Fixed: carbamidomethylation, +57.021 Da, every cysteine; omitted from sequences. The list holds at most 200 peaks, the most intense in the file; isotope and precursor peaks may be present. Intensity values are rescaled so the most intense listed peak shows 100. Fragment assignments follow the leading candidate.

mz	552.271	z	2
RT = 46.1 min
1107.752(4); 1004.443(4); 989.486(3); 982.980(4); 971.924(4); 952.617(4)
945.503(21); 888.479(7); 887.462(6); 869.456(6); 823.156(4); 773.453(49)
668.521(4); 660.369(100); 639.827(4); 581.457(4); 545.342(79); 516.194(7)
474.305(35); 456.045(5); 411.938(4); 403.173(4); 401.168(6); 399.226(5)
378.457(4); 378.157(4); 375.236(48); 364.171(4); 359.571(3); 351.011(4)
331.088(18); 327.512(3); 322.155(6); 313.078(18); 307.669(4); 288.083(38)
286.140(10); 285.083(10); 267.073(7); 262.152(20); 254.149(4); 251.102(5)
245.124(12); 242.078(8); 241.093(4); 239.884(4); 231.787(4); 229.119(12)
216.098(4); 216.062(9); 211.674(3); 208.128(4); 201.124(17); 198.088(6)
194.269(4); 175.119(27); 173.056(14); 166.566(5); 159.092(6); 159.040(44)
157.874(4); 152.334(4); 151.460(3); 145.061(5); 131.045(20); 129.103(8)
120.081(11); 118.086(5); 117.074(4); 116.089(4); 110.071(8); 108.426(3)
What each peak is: 131.045 is a1 | 145.061 is int(GD-28) | 159.040 is b1 | 173.056 is int(GD) | 175.119 is y1 | 201.124 is int(LS) | 216.062 is b2 | 229.119 is int(DL) | 245.124 is y2-17 | 262.152 is y2 | 286.140 is int(GDL) | 313.078 is b3-18 | 331.088 is b3 | 375.236 is y3 | 399.226 is int(LDAV) | 401.168 is int(GDLD) | 474.305 is y4 | 545.342 is y5 | 660.369 is y6 | 773.453 is y7 | 888.479 is y8 | 945.503 is y9
Putative IDs:
  [+43.0058]-DGDLDAVLSR (very high)
Mods: carbamylation on the N-terminus; Chemical formula: C44H74N14O19; Order not shown by the fragments: none

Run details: The sample was taken from Homo sapiens. Sample conditions: clinical group: histologically normal; time: adult; material: kidney; extract: basic reversed-phase peptide fractionation; method: basic reversed-phase fractionation, LTQ Orbitrap Velos; fraction: 22. Fragmentation | HCD.